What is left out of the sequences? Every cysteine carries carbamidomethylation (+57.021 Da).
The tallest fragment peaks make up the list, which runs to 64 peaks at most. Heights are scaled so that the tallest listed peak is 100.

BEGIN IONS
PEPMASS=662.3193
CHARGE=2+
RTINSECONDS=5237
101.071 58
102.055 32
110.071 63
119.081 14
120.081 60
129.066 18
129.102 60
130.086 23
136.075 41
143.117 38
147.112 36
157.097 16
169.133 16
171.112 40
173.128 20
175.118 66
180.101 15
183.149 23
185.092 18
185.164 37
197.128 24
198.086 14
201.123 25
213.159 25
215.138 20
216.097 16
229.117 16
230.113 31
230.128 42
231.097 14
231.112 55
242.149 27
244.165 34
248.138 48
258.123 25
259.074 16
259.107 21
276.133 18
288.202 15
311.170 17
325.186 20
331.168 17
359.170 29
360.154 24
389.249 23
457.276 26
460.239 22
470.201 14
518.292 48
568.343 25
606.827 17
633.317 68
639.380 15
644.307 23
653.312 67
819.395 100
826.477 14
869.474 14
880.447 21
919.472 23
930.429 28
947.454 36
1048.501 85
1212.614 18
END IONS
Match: QFTQWDETLR - 99%
Chemical formula: C59H86N16O19
Precursor mass error: -1.1 ppm
Share of listed intensity explained: 48%
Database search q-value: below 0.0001
Precursor neutral mass: 1322.624 Da
Order taken from the database: Q1-F2
Explained peaks: {"a1+": 101.07, "imm(E)": 102.06, "imm(F)": 120.08, "y1+": 175.12, "internal TL-H2O": 197.13, "internal TL": 215.14, "internal TQ": 230.11, "internal ET": 231.10, "a2+": 248.14, "b2-H2O+": 258.12, "b2-NH3+": 259.11, "b2+": 276.13, "y2+": 288.20, "b3-H2O+": 359.17, "b3-NH3+": 360.15, "y3+": 389.25, "y4+": 518.29, "y5+": 633.32, "precursor-H2O++": 653.31, "y6+": 819.40, "y7-NH3+": 930.43, "y7+": 947.45, "y8+": 1048.50}

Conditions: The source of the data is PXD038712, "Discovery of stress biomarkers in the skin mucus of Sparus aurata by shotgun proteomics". Organism(s): Sparus aurata. Experimental condition: material: skin mucus; treatment: hypoxia. Proteolytic enzyme: trypsin. The instrument in this experiment was Q Exactive.